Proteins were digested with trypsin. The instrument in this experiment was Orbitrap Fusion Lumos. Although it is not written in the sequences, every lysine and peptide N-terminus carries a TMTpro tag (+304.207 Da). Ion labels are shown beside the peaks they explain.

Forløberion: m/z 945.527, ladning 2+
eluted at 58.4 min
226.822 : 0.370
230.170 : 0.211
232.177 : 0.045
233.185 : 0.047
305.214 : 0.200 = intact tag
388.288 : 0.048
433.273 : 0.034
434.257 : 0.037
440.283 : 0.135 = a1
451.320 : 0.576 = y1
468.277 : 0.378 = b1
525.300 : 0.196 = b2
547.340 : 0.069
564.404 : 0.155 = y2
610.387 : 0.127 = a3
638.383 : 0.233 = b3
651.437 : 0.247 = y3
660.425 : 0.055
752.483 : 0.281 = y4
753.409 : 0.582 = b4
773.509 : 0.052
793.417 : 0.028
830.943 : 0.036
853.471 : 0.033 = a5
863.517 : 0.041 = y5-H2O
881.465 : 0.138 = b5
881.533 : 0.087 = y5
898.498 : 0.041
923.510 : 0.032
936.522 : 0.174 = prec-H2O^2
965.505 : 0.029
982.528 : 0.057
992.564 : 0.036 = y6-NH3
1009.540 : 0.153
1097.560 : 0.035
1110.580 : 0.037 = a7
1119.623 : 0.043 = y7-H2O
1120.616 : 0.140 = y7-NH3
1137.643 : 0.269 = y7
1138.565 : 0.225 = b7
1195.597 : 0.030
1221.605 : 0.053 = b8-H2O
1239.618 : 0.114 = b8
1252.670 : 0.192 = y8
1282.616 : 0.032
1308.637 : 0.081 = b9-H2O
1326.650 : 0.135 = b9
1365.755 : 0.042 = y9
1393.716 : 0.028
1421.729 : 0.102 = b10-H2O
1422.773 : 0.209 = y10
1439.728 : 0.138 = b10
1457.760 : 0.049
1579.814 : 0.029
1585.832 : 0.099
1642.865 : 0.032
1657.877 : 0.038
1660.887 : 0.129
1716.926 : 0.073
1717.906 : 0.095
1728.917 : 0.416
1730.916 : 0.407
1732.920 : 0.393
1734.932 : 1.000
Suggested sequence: YGIDQQETSLK
P(correct): 0.99
Alternatives: n/a
Share of listed intensity explained: 56%
Cleavages seen: 10 of 10
Measured neutral mass: 1889.039 Da